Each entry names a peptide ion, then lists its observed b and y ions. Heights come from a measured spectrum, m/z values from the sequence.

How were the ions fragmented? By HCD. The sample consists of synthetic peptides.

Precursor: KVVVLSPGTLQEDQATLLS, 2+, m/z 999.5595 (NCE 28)
1565.853: 40 (b15)
1494.816: 30 (b14)
1372.695: 130 (y13)
1366.758: 80 (b13)
1251.731: 130 (b12)
1122.688: 220 (b11)
1004.490: 30 (y9)
994.630: 190 (b10)
947.038: 200 (b18^2)
890.496: 330 (b17^2)
833.954: 500 (b16^2)
783.430: 529 (b15^2)
747.912: 330 (b14^2)
723.476: 30 (b7)
683.882: 70 (b13^2)
626.424: 999 (b6)
539.392: 999 (b5)
433.266: 90 (y4)
426.307: 360 (b4)
332.218: 60 (y3)
327.239: 290 (b3)
228.171: 40 (b2)
219.134: 200 (y2)

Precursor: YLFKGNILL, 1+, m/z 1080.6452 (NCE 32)
949.551: 470 (b8)
917.582: 40 (y8)
836.466: 999 (b7)
804.498: 280 (y7)
723.382: 659 (b6)
657.429: 480 (y6)
609.340: 330 (b5)
552.318: 150 (b4)
424.223: 240 (b3)
277.155: 889 (b2)
245.186: 50 (y2)

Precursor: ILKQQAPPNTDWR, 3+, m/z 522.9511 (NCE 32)
1212.576: 20 (y10)
1084.517: 40 (y9)
956.458: 60 (y8)
885.421: 669 (y7)
788.369: 999 (y6)
727.381: 60 (y12^2)
691.316: 210 (y5)
682.425: 190 (b6)
670.839: 160 (y11^2)
611.388: 60 (b5)
577.273: 110 (y4)
546.314: 20 (b10^2)
483.329: 50 (b4)
476.225: 50 (y3)
443.214: 879 (y7^2)
394.688: 190 (y6^2)
390.242: 30 (b7^2)
361.198: 929 (y2)
355.270: 10 (b3)
341.716: 30 (b6^2)
306.197: 30 (b5^2)
227.175: 120 (b2)
175.119: 100 (y1)

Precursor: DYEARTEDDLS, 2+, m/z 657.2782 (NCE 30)
1208.507: 60 (b10)
1095.422: 999 (b9)
1035.459: 120 (y9)
980.396: 130 (b8)
906.416: 90 (y8)
865.369: 60 (b7)
835.379: 20 (y7)
635.278: 50 (b5)
548.215: 30 (b9^2)
490.701: 20 (b8^2)
408.140: 70 (b3)
279.098: 210 (b2)
219.134: 80 (y2)
106.050: 80 (y1)

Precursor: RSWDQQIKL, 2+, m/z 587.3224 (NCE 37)
1042.543: 20 (b8)
914.448: 350 (b7)
801.364: 999 (b6)
673.305: 599 (b5)
629.398: 10 (y5)
545.247: 909 (b4)
430.220: 140 (b3)
401.186: 50 (b6^2)
373.281: 20 (y3)
337.156: 140 (b5^2)
273.127: 20 (b4^2)
260.197: 400 (y2)
244.140: 60 (b2)

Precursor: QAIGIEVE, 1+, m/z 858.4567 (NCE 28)
659.361: 576 (y6)
612.335: 529 (b6)
483.293: 423 (b5)
370.208: 999 (b4)
313.187: 940 (b3)
247.129: 364 (y2)
200.103: 517 (b2)

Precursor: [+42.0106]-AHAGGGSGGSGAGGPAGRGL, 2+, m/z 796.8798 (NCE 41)
1342.646: 220 (y18)
1271.609: 280 (y17)
1214.587: 80 (y16)
1157.566: 50 (y15)
1100.544: 50 (y14)
1013.512: 70 (y13)
956.491: 30 (y12)
899.469: 30 (y11)
812.437: 60 (y10)
755.416: 20 (y9)
694.290: 10 (b9)
684.379: 70 (y8)
627.357: 30 (y7)
580.247: 10 (b7)
570.336: 50 (y6)
493.215: 30 (b6)
473.283: 20 (y5)
436.194: 40 (b5)
402.246: 30 (y4)
379.172: 80 (b4)
345.224: 20 (y3)
322.151: 200 (b3)
251.114: 999 (b2)

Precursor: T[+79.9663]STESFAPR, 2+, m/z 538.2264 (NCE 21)
894.432: 80 (y8)
807.400: 370 (y7)
706.352: 689 (y6)
586.176: 40 (b5)
577.309: 999 (y5)
490.277: 539 (y4)
404.203: 150 (y7^2)
370.101: 70 (b3)
343.209: 629 (y3)
289.158: 50 (y5^2)
272.172: 619 (y2)
269.053: 160 (b2)
175.119: 60 (y1)

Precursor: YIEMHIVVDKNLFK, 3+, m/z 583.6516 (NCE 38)
1212.710: 71 (y10)
1075.651: 500 (y9)
962.567: 999 (y8)
863.499: 571 (y7)
793.442: 71 (y13^2)
787.381: 143 (b6)
764.430: 428 (y6)
736.900: 214 (y12^2)
728.387: 71 (b12^2)
674.297: 357 (b5)
672.379: 214 (y11^2)
649.403: 571 (y5)
606.859: 571 (y10^2)
521.308: 500 (y4)
407.265: 285 (y3)
406.197: 214 (b3)
337.652: 71 (b5^2)
294.181: 785 (y2)
277.155: 500 (b2)
204.136: 143 (y3^2)
147.113: 642 (y1)

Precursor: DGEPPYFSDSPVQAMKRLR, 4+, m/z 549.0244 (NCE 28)
897.970: 20 (y15^2)
849.443: 20 (y14^2)
806.336: 20 (b7)
767.912: 100 (y13^2)
694.377: 240 (y12^2)
659.267: 60 (b6)
650.861: 120 (y11^2)
631.333: 999 (y16^3)
598.982: 120 (y15^3)
593.348: 150 (y10^2)
549.832: 230 (y9^2)
512.277: 30 (y13^3)
501.305: 30 (y8^2)
496.204: 40 (b5)
463.254: 10 (y12^3)
451.771: 60 (y7^2)
399.151: 20 (b4)
395.901: 30 (y10^3)
366.890: 90 (y9^3)
302.098: 100 (b3)
175.119: 20 (y1)
173.056: 70 (b2)

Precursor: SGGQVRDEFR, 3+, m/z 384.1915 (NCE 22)
532.268: 999 (y9^2)
503.757: 699 (y8^2)
475.246: 90 (y7^2)
451.230: 20 (y3)
411.217: 90 (y6^2)
361.683: 40 (y5^2)
322.187: 60 (y2)
145.061: 120 (b2)

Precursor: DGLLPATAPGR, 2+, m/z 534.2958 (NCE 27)
782.452: 40 (y8)
669.368: 999 (y7)
572.315: 40 (y6)
501.278: 40 (y5)
400.230: 40 (y4)
399.224: 90 (b4)
391.730: 90 (y8^2)
335.188: 250 (y7^2)
329.193: 20 (y3)
286.140: 549 (b3)

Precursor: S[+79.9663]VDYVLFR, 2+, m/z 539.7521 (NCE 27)
911.499: 50 (y7)
812.430: 999 (y6)
697.403: 799 (y5)
545.164: 30 (b4)
534.340: 619 (y4)
435.271: 579 (y3)
406.719: 30 (y6^2)
382.101: 80 (b3)
349.205: 20 (y5^2)
322.187: 220 (y2)
267.074: 50 (b2)
175.119: 110 (y1)